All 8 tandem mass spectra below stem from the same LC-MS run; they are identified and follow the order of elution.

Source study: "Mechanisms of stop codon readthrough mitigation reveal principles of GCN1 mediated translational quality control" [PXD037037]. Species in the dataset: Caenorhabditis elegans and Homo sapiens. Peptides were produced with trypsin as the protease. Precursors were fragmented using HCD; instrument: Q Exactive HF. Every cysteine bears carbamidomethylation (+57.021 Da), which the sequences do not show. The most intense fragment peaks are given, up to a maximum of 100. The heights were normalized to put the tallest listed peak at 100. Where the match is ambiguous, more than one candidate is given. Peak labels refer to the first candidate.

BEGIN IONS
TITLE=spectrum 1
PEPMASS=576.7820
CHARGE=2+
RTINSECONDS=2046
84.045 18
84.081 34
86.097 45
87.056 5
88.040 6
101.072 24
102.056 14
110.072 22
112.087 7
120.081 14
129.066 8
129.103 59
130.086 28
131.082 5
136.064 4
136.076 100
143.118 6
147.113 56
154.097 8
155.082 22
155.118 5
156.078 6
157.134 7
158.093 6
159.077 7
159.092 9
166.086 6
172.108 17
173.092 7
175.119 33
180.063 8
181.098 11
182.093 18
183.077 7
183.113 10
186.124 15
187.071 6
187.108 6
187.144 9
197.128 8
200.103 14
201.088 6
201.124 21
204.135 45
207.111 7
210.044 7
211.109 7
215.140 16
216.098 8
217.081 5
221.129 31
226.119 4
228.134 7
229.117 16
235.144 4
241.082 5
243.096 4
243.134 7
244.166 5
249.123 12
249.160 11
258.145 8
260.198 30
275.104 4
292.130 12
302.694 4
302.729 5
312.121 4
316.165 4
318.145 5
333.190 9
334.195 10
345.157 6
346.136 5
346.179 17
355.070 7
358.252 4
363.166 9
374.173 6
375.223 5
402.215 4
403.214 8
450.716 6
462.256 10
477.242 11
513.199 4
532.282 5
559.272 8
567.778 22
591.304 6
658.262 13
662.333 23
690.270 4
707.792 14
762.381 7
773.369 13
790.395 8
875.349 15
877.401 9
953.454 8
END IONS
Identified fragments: 147.113 is y1 +K, 260.198 is y2 +L, 375.223 is y3 +D, 462.256 is y4 +S, 591.304 is y5 +E, 662.333 is y6 +A, 790.395 is y7 +Q, 953.454 is y8 +Y, 200.103 is b2 +QA, 363.166 is b3 +Y, 129.103 is y1-H2O, 130.086 is y1-NH3, 773.369 is y7-NH3, 182.093 is b2-H2O, 183.077 is b2-NH3, 345.157 is b3-H2O, 346.136 is b3-NH3, 875.349 is b8-H2O, 101.072 is a1, 172.108 is a2, 567.778 is parent-H2O²⁺, 84.045 is E-H2O immonium, 84.081 is K-NH3 immonium, 86.097 is L/I immonium, 88.040 is D immonium, 102.056 is E immonium, 136.076 is Y immonium
Match: QAYQAESDLK
ID confidence: 99%
Precursor mass error: +3.1 ppm
Intensity explained: 47%
Bond coverage: 8 of 9
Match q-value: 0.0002
Protein's organism: Caenorhabditis elegans

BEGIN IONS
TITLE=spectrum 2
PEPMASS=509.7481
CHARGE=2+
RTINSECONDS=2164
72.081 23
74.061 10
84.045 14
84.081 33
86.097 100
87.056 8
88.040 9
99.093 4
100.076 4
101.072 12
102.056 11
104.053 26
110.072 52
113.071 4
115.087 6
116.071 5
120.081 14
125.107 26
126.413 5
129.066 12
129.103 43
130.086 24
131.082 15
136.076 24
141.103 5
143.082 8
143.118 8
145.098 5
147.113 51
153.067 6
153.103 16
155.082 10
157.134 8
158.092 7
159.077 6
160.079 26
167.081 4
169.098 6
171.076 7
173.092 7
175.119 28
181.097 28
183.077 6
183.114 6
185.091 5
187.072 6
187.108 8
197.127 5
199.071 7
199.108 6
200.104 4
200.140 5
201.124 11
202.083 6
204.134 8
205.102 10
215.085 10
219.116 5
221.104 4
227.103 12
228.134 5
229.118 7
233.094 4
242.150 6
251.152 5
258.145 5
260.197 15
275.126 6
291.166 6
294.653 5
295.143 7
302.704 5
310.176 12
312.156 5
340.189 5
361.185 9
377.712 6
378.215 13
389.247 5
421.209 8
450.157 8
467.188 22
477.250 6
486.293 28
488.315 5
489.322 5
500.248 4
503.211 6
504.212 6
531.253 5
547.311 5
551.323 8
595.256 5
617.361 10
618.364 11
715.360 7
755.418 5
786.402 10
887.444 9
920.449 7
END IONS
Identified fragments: 147.113 is y1 +K, 260.197 is y2 +L, 389.247 is y3 +E, 486.293 is y4 +P, 715.360 is y6 +ND, 786.402 is y7 +A, 887.444 is y8 +T, 233.094 is b2 +MT, 129.103 is y1-H2O, 130.086 is y1-NH3, 215.085 is b2-H2O, 205.102 is a2, 340.189 is int(PEL), 74.061 is T immonium, 84.045 is E-H2O immonium, 84.081 is K-NH3 immonium, 86.097 is L/I immonium, 87.056 is N immonium, 88.040 is D immonium, 102.056 is E immonium, 104.053 is M immonium
Match: MTANDPELK
ID confidence: 99%
Precursor mass error: +1.5 ppm
Intensity explained: 37%
Bond coverage: 7 of 8
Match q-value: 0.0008
Protein's organism: Caenorhabditis elegans

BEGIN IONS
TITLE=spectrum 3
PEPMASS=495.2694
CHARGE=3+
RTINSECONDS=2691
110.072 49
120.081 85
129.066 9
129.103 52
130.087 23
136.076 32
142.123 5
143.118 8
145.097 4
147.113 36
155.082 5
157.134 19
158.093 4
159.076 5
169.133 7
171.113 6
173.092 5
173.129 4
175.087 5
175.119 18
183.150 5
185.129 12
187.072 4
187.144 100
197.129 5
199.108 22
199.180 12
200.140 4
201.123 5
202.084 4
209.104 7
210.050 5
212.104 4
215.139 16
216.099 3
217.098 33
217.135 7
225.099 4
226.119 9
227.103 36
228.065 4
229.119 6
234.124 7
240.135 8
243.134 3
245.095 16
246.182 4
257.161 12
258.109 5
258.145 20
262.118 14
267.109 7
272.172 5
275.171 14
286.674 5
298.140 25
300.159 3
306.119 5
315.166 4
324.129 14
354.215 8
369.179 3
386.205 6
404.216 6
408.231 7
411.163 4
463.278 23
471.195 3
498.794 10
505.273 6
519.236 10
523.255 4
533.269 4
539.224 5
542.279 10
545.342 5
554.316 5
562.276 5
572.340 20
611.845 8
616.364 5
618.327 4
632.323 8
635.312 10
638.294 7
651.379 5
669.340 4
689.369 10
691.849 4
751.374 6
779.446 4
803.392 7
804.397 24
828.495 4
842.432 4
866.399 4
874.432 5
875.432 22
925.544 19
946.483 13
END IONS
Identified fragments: 147.113 is y1 +K, 275.171 is y2 +Q, 572.340 is y5 +PTV, 286.674 is y5²⁺, 828.495 is y8 +GAK, 925.544 is y9 +P, 463.278 is y9²⁺, 498.794 is y10²⁺ +A, 611.845 is y12²⁺ +PE, 408.231 is y12³⁺, 262.118 is b2 +FN, 669.340 is b13²⁺, 129.103 is y1-H2O, 130.087 is y1-NH3, 257.161 is y2-H2O, 258.145 is y2-NH3, 554.316 is y11-H2O²⁺, 245.095 is b2-NH3, 638.294 is b6-H2O, 234.124 is a2, 226.119 is int(APG), 298.140 is int(PEA), 354.215 is int(PGAK), 523.255 is int(PEAPGA), 120.081 is F immonium
Match: FNPEAPGAKPTVQK
ID confidence: 99%
Precursor mass error: +2.2 ppm
Intensity explained: 37%
Bond coverage: 7 of 13
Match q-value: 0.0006
Protein's organism: Caenorhabditis elegans

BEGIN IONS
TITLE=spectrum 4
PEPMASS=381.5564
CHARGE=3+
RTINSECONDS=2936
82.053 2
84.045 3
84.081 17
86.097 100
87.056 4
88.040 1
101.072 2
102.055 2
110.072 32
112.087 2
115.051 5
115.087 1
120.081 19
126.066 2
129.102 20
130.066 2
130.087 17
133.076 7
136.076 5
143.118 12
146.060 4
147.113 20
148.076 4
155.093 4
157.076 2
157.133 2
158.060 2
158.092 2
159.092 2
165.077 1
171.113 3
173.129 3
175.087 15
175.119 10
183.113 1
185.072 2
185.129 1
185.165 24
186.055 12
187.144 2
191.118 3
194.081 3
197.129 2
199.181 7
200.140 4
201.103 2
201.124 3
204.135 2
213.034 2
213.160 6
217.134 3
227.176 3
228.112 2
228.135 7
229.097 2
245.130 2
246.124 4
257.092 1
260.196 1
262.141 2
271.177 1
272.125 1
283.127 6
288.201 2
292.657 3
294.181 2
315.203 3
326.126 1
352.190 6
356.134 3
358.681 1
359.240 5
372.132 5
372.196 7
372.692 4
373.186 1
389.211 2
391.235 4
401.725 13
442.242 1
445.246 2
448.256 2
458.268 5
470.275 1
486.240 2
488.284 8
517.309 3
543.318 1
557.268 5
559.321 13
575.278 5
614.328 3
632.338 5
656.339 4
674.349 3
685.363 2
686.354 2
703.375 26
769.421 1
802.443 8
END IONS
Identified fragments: 147.113 is y1 +K, 262.141 is y2 +D, 517.309 is y4 +RV, 632.338 is y5 +D, 703.375 is y6 +A, 352.190 is y6²⁺, 802.443 is y7 +V, 401.725 is y7²⁺, 458.268 is y8²⁺ +I, 543.318 is y10²⁺ +GI, 115.051 is b2 +GG, 228.135 is b3 +I, 129.102 is y1-H2O, 130.087 is y1-NH3, 614.328 is y5-H2O, 685.363 is y6-H2O, 686.354 is y6-NH3, 87.056 is a2, 200.140 is a3, 442.242 is int(VADR), 84.081 is K-NH3 immonium, 86.097 is L/I immonium, 88.040 is D immonium, 112.087 is R-NH3 immonium
Match: GGIIVADRVDK
ID confidence: 99%
Precursor mass error: +1.6 ppm
Intensity explained: 45%
Bond coverage: 9 of 10
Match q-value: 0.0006
Protein's organism: Caenorhabditis elegans

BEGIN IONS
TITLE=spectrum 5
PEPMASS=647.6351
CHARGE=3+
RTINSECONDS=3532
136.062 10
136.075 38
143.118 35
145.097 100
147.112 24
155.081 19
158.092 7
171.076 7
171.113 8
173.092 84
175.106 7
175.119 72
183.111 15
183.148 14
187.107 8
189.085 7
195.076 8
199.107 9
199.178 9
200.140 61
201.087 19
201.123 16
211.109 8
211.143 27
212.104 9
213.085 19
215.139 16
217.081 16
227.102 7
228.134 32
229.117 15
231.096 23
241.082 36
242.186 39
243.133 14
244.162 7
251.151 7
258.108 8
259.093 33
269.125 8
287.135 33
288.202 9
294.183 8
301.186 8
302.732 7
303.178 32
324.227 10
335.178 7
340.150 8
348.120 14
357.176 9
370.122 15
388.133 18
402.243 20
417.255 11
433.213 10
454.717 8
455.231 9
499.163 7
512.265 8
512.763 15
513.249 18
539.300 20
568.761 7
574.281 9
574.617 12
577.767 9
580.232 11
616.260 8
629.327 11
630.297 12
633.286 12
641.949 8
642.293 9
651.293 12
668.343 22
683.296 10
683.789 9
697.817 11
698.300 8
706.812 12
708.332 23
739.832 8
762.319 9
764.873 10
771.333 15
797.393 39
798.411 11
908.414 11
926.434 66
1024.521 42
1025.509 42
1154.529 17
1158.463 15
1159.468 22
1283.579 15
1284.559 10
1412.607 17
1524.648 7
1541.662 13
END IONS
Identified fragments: 175.119 is y1 +R, 303.178 is y2 +Q, 402.243 is y3 +V, 539.300 is y4 +H, 668.343 is y5 +E, 797.393 is y6 +E, 926.434 is y7 +E, 1025.509 is y8 +V, 513.249 is y8²⁺, 1154.529 is y9 +E, 577.767 is y9²⁺, 1283.579 is y10 +E, 642.293 is y10²⁺, 1412.607 is y11 +E, 706.812 is y11²⁺, 1541.662 is y12 +E, 771.333 is y12²⁺, 173.092 is b2 +TA, 287.135 is b3 +N, 158.092 is y1-NH3, 908.414 is y7-H2O, 454.717 is y7-H2O²⁺, 568.761 is y9-H2O²⁺, 633.286 is y10-H2O²⁺, 697.817 is y11-H2O²⁺, 698.300 is y11-NH3²⁺, 1524.648 is y12-NH3, 762.319 is y12-H2O²⁺, 155.081 is b2-H2O, 269.125 is b3-H2O, 145.097 is a2, 641.949 is parent-NH3³⁺, 200.140 is int(NL-CO), 201.123 is int(EV-CO), 215.139 is int(LE-CO), 228.134 is int(NL), 229.117 is int(EV), 231.096 is int(EE-CO), 241.082 is int(EE-H2O), 243.133 is int(LE), 259.093 is int(EE), 357.176 is int(NLE), 370.122 is int(EEE-H2O), 388.133 is int(EEE)
Match: TANLEEEEVEEEHVQR
ID confidence: 99%
Precursor mass error: +3.9 ppm
Intensity explained: 59%
Bond coverage: 14 of 15
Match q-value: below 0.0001
Protein's organism: Caenorhabditis elegans

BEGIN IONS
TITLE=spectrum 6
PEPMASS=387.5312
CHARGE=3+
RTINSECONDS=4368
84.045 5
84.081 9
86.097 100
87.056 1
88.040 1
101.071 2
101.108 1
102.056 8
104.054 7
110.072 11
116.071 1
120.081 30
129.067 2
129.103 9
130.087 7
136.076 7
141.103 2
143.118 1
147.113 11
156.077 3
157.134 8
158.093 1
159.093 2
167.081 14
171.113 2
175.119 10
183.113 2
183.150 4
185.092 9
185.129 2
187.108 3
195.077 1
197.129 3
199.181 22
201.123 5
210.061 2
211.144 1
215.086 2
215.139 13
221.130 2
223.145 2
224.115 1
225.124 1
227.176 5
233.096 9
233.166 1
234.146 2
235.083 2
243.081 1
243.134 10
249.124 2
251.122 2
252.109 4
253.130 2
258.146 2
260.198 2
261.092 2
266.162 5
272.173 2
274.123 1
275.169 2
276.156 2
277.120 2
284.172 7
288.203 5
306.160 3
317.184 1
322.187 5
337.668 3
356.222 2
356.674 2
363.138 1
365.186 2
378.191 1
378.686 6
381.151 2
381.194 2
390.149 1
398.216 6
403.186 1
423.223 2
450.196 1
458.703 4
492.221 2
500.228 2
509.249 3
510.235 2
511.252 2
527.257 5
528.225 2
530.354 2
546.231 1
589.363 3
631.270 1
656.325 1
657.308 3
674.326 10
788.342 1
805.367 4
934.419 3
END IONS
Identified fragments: 147.113 is y1 +K, 284.172 is y2 +H, 398.216 is y3 +N, 527.257 is y4 +E, 674.326 is y5 +F, 337.668 is y5²⁺, 805.367 is y6 +M, 403.186 is y6²⁺, 934.419 is y7 +E, 227.176 is b2 +LI, 356.222 is b3 +E, 129.103 is y1-H2O, 130.087 is y1-NH3, 266.162 is y2-H2O, 509.249 is y4-H2O, 510.235 is y4-NH3, 657.308 is y5-NH3, 788.342 is y6-NH3, 458.703 is y7-H2O²⁺, 199.181 is a2, 215.139 is int(IE-CO), 224.115 is int(NH-CO), 225.124 is int(IE-H2O), 233.096 is int(EM-CO), 243.081 is int(EM-H2O), 243.134 is int(IE), 249.124 is int(FE-CO), 252.109 is int(NH), 261.092 is int(EM), 277.120 is int(FE), 363.138 is int(ENH-H2O), 381.151 is int(ENH), 84.045 is E-H2O immonium, 84.081 is K-NH3 immonium, 86.097 is L/I immonium, 87.056 is N immonium, 101.108 is K immonium, 102.056 is E immonium, 104.054 is M immonium, 110.072 is H immonium, 120.081 is F immonium
Match: LIEMFENHK
ID confidence: 99%
Precursor mass error: +1.9 ppm
Intensity explained: 67%
Bond coverage: 7 of 8
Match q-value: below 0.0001
Protein's organism: Caenorhabditis elegans

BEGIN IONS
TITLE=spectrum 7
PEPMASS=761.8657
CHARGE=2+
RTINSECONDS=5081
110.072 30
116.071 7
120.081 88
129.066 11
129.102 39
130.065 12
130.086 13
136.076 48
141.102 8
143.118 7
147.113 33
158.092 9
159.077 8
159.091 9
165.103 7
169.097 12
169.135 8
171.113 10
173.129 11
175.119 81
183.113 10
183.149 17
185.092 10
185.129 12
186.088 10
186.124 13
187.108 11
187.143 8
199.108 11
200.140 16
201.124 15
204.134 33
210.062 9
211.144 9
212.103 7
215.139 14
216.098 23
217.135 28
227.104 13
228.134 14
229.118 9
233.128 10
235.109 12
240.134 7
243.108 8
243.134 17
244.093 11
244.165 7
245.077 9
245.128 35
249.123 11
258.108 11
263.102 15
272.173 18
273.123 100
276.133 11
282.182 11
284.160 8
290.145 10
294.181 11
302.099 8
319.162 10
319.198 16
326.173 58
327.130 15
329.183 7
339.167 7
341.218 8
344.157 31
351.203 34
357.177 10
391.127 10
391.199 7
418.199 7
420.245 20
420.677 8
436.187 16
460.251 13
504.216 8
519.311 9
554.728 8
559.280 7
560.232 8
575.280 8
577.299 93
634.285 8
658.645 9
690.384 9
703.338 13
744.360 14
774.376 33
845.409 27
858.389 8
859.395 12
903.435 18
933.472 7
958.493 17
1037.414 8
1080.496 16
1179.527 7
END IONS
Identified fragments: 147.113 is y1 +K, 204.134 is y2 +G, 351.203 is y3 +F, 577.299 is y5 +PE, 690.384 is y6 +I, 933.472 is y8 +QD, 1080.496 is y9 +M[+15.9949], 216.098 is b2 +TN, 344.157 is b3 +Q, 129.102 is y1-H2O, 130.086 is y1-NH3, 186.124 is y2-H2O, 187.108 is y2-NH3, 559.280 is y5-H2O, 327.130 is b3-NH3, 326.173 is int(DIP), 357.177 is int(QDI), 391.127 is int(M[+15.9949]QD), 504.216 is int(M[+15.9949]QDI), 120.081 is F immonium
Match: TNQVM[+15.9949]QDIPEFGK
ID confidence: 99%
Precursor mass error: +2.3 ppm
Intensity explained: 32%
Bond coverage: 9 of 12
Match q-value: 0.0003
Protein's organism: Caenorhabditis elegans

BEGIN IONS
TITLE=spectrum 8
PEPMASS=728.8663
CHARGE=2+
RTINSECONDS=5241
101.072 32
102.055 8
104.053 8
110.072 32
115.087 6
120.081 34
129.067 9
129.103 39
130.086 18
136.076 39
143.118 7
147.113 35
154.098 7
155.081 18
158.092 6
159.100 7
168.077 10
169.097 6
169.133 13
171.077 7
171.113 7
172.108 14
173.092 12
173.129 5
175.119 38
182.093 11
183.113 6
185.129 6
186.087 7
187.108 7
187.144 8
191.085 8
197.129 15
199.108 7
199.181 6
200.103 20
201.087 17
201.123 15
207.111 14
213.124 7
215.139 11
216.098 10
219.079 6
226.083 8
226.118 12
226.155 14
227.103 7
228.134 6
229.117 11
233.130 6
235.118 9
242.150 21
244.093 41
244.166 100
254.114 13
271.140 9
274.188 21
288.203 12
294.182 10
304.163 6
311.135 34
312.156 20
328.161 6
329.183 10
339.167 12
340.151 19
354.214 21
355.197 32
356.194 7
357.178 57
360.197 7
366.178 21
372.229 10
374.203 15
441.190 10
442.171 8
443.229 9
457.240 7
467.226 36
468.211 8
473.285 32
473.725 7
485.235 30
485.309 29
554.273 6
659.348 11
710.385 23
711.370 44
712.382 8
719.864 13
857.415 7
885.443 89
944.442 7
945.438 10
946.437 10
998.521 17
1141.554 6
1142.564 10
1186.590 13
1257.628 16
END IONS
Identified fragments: 175.119 is y1 +R, 360.197 is y3 +GQ, 473.285 is y4 +I, 659.348 is y6 +AD, 885.443 is y8 +PE, 443.229 is y8²⁺, 998.521 is y9 +L, 1186.590 is y11 +GM, 1257.628 is y12 +A, 200.103 is b2 +QA, 271.140 is b3 +A, 328.161 is b4 +G, 158.092 is y1-NH3, 182.093 is b2-H2O, 254.114 is b3-NH3, 311.135 is b4-NH3, 441.190 is b5-H2O, 554.273 is b6-H2O, 101.072 is a1, 172.108 is a2, 719.864 is parent-H2O²⁺, 357.178 is int(ADIG), 102.055 is E immonium, 104.053 is M immonium
Match: QAAGMLPEADIGQR
ID confidence: 99%
Precursor mass error: +2.8 ppm
Intensity explained: 29%
Bond coverage: 9 of 13
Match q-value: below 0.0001
Protein's organism: Caenorhabditis elegans